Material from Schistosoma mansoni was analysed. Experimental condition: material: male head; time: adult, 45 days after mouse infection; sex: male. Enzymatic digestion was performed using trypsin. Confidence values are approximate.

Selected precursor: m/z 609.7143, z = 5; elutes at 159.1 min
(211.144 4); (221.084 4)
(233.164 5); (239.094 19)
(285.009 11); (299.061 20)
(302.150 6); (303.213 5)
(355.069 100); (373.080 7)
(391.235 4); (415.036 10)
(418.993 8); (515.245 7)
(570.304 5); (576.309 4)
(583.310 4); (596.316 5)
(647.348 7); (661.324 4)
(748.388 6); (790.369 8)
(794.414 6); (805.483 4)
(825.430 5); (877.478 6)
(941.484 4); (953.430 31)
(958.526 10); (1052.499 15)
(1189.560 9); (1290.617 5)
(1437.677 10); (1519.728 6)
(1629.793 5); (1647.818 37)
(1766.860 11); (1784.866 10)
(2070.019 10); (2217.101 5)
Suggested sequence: LSQADITVFTALHPLFTHVYEENDRK - firm, 99%
PTMs: none; Monoisotopic mass: 3043.5403 Da; Explained intensity: 40%; Bonds covered: 13 of 25; Protein: Elongation factor 1-gamma, putative (G4LXB1); Protein positions: 152-177; Protein's organism: Schistosoma mansoni; Observed mass: 3043.535 Da
Assignments: y2+ at 303.213, b5+ at 515.245, PLFTH internal at 596.316, y5+ at 661.324, y6+ at 790.369, y7+ at 953.430, y8+ at 1052.499, y9+ at 1189.560, y10+ at 1290.617, y11+ at 1437.677, y13-H2O+ at 1629.793, y13+ at 1647.818, y14-H2O+ at 1766.860, y14+ at 1784.866, y17+ at 2070.019, y18+ at 2217.101